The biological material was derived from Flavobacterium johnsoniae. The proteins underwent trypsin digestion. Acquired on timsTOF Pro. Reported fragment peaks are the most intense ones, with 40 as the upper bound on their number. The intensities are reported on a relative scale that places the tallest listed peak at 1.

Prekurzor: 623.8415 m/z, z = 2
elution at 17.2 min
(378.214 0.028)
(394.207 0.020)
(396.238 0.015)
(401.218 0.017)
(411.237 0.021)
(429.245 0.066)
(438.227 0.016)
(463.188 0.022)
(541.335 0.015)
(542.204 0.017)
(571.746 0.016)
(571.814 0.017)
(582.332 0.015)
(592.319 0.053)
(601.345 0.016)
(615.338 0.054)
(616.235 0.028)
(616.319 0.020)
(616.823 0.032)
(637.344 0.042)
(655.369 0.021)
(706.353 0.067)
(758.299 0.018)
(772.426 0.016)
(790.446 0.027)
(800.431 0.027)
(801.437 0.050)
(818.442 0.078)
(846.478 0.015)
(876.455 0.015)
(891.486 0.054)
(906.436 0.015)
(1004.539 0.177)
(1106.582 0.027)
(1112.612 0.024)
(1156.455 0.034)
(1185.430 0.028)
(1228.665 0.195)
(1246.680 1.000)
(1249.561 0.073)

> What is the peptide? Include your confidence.
EILK[+57.0215]NYPNAK
Reliability: 85%
Could also be: other (confidence 15%)

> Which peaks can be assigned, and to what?
401.218 = b_6-NH3++, 411.237 = y_4-H2O, 429.245 = y_4, 541.335 = b_4, 592.319 = y_5, 615.338 = precursor-NH3++, 655.369 = b_5, 706.353 = y_6, 790.446 = a_6, 800.431 = b_6-H2O, 818.442 = b_6, 891.486 = y_7, 1004.539 = y_8, 1246.680 = precursor

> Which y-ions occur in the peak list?
y4, y5, y6, y7 and y8.

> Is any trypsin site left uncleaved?
The peptide contains none.

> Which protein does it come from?
Thrombospondin type 3 repeat-containing protein (SAMN05444388_10561, A0A1M5NM96), residues 643 to 652 (not unique: other genes encoding it, 3).

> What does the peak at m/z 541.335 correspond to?
The annotation at m/z 541.335 is b_4, which stands for the first 4 residues (EILK), charge 1+.